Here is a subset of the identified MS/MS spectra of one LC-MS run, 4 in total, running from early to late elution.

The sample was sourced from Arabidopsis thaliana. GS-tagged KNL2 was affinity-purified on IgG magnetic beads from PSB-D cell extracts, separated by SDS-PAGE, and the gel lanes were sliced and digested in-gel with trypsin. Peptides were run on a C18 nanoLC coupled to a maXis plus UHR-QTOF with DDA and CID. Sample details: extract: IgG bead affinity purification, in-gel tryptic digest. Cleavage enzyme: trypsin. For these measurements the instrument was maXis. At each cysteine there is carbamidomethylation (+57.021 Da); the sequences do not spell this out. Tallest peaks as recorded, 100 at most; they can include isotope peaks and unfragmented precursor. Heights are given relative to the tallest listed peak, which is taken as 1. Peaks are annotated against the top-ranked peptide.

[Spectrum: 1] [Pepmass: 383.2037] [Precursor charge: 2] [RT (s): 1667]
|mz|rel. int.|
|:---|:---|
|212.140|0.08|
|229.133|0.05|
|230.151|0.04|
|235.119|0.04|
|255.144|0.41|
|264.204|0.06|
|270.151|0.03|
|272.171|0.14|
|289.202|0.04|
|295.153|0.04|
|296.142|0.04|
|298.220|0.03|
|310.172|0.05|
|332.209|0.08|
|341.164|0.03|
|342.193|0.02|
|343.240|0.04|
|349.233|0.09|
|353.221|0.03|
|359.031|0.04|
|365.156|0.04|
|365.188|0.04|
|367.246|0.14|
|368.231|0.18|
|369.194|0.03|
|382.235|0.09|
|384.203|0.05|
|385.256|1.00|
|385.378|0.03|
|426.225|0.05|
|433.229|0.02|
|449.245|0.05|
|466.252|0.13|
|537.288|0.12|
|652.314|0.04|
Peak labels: 369.194 y3; 466.252 y4; 537.288 y5; 652.314 y6; 296.142 b6++; 295.153 y2-NH3
Peptide call: IDAPGHR (highly likely)
Precursor error: -0.1 ppm
Explained intensity: 12%
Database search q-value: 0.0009
Observed mass: 764.393 Da
Peptide ends: one end was not made by the enzyme

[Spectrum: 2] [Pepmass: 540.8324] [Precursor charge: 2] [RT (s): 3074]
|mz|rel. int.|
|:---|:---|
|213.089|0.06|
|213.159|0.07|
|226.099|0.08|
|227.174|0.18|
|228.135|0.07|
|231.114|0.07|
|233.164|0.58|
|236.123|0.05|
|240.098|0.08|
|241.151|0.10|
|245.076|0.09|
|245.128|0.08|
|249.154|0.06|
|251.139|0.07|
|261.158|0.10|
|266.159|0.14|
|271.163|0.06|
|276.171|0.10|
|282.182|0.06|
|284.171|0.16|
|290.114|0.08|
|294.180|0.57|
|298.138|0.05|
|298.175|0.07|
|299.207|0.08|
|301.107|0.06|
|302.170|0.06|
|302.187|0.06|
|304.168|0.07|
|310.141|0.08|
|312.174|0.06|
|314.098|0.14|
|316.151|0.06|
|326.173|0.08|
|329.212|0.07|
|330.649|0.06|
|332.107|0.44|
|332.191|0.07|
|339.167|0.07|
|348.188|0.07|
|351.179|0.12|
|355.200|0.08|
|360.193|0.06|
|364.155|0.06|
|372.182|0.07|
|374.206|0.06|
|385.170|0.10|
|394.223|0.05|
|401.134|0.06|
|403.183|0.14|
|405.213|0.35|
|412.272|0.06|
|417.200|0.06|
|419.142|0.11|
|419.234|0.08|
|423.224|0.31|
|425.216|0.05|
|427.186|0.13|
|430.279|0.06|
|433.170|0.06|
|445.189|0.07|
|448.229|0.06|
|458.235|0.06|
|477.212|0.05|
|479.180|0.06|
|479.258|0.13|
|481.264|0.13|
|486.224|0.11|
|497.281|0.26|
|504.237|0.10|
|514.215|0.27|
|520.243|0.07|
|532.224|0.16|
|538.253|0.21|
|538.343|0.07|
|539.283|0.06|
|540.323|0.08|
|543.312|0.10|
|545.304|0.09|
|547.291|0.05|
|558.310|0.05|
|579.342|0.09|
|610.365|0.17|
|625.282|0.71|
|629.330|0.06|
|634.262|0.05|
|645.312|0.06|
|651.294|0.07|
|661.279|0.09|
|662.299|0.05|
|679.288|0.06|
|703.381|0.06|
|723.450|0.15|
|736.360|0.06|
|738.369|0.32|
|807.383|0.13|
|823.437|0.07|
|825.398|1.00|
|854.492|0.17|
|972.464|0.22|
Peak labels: 284.171 y2; 497.281 y5; 610.365 y6; 723.450 y7; 854.492 y8; 227.174 b2; 266.159 y2-H2O; 419.234 y8-NH3++
Peptide call: LLMLLGGVHK (highly likely)
Precursor error: -2.1 ppm
Explained intensity: 11%
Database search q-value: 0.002
Observed mass: 1079.650 Da
Peptide ends: one end was not made by the enzyme

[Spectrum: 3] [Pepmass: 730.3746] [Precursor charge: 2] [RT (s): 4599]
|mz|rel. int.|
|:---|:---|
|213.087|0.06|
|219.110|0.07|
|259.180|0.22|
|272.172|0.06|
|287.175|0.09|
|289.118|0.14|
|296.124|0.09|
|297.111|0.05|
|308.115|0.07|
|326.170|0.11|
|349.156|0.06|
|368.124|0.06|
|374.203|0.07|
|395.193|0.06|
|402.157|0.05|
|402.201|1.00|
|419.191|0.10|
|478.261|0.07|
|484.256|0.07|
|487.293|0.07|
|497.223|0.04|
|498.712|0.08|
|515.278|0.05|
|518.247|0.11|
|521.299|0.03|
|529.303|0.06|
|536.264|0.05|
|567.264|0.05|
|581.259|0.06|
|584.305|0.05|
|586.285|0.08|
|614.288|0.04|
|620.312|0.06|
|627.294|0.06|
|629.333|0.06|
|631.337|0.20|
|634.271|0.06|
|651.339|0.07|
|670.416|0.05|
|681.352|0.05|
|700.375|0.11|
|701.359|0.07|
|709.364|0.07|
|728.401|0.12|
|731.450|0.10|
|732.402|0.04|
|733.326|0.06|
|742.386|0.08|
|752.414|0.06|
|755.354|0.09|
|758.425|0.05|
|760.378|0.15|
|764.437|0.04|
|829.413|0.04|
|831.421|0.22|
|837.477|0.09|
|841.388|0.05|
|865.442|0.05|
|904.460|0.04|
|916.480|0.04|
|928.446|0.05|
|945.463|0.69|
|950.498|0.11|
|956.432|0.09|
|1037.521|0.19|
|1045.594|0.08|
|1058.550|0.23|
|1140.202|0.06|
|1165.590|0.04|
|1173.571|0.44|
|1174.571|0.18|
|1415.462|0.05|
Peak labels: 419.191 y3; 518.247 y4; 631.337 y5; 760.378 y6; 831.421 y7; 945.463 y8; 1058.550 y9; 1173.571 y10; 287.175 b2; 402.201 b3; 515.278 b4; 629.333 b5; 700.375 b6; 829.413 b7; 402.157 y3-NH3; 742.386 y6-H2O; 928.446 y8-NH3; 259.180 a2; 374.203 a3; 487.293 a4; 1174.571 y10 isotope
Peptide call: (+26.02)-LFDINAELVEDR (highly likely)
Precursor error: -0.6 ppm
Explained intensity: 55%
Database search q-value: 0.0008
Observed mass: 1458.735 Da

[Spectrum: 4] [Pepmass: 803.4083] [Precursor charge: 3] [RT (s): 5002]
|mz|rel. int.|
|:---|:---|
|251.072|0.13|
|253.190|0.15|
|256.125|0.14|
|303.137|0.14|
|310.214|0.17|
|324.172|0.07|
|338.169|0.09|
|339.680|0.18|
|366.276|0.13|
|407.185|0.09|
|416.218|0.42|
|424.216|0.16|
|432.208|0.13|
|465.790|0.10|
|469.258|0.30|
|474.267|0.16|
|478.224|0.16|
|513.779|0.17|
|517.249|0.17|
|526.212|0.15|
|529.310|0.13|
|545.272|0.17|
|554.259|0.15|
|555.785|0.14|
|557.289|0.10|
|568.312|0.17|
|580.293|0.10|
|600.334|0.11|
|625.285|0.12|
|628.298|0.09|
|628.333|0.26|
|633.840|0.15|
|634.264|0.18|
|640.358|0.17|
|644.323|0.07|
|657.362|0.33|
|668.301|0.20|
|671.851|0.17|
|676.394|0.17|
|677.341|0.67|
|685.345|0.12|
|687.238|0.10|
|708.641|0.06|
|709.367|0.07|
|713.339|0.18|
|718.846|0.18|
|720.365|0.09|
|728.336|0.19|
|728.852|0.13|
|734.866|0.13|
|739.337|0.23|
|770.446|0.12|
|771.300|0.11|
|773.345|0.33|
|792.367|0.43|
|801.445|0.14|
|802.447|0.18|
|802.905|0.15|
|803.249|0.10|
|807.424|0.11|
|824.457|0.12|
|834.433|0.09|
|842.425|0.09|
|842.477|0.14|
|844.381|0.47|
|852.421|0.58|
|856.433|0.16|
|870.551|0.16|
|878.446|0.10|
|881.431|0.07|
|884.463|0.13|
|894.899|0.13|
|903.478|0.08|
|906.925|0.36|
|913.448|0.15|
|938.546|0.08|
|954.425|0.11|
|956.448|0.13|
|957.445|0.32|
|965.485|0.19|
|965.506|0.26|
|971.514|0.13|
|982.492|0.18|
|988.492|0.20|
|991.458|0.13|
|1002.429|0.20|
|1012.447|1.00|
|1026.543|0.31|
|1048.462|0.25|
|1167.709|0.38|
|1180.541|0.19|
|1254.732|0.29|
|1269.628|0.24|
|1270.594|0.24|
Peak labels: 580.293 y5; 677.341 y6; 792.367 y7; 478.224 y8++; 1012.447 y9; 557.289 b5; 628.333 b6; 913.448 b9; 1026.543 b10; 554.259 y10-H2O++; 600.334 a6
Peptide call: INITDAAVDLLGSLGYDPNYGAR (highly likely)
Precursor error: +0.5 ppm
Explained intensity: 19%
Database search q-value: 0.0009
Observed mass: 2407.203 Da